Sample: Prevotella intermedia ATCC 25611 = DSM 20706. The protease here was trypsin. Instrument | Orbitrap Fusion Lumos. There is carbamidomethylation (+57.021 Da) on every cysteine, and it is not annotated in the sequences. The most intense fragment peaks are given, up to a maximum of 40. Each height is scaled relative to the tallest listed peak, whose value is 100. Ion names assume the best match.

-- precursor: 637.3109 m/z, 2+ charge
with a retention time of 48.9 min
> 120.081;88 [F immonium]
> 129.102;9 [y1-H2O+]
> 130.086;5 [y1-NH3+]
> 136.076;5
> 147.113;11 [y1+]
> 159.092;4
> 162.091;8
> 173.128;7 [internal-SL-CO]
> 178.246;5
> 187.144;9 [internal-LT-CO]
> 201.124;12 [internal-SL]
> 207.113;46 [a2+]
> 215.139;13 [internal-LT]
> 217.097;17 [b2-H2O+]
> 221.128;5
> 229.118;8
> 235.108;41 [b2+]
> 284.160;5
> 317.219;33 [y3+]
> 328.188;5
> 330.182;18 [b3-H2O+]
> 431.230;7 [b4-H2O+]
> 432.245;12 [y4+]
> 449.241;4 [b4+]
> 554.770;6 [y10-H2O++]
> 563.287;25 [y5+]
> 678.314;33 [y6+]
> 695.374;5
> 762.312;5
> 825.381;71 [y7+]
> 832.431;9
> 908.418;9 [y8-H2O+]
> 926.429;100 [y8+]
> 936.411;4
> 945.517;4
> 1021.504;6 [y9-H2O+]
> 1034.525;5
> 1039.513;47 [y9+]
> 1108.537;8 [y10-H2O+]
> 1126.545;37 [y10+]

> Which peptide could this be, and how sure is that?
FSLTFDMDGLK, firm, 99%
Likely interfering peptide: DIVLHNVTFSK (2+, m/z 636.85): 229.118: b2+; 328.188: b3+; 695.374: y6+; 832.431: y7+; 945.517: y8+